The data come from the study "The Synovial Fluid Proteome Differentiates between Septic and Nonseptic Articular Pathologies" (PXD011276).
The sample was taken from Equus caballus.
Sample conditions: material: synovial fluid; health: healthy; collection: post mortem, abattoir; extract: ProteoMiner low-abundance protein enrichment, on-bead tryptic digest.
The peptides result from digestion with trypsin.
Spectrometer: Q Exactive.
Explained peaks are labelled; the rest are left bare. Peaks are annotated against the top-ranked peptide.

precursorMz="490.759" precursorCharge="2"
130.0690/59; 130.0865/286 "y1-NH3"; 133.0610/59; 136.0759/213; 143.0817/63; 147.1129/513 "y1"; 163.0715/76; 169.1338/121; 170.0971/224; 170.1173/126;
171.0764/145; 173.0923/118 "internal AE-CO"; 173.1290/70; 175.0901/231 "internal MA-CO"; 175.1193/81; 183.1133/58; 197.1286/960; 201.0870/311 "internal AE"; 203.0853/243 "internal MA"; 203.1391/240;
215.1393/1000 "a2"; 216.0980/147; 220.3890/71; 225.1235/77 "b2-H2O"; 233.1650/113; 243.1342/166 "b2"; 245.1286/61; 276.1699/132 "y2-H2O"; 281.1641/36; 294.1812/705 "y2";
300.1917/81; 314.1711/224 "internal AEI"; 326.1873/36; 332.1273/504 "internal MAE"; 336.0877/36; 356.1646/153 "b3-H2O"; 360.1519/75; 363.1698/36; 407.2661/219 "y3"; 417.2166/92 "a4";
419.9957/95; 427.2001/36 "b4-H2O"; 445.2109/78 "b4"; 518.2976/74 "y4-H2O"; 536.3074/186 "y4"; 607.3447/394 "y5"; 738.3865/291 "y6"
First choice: EIMAEIFK
Confidence: 0.99
Modifications: none
Intensity explained: 65%
Protein match: Cathepsin B (CTSB, A0A3Q2LB56)
Taxon: Equus caballus
Neutral mass: 979.503 Da
Order not fixed by the main ion series: E1-I2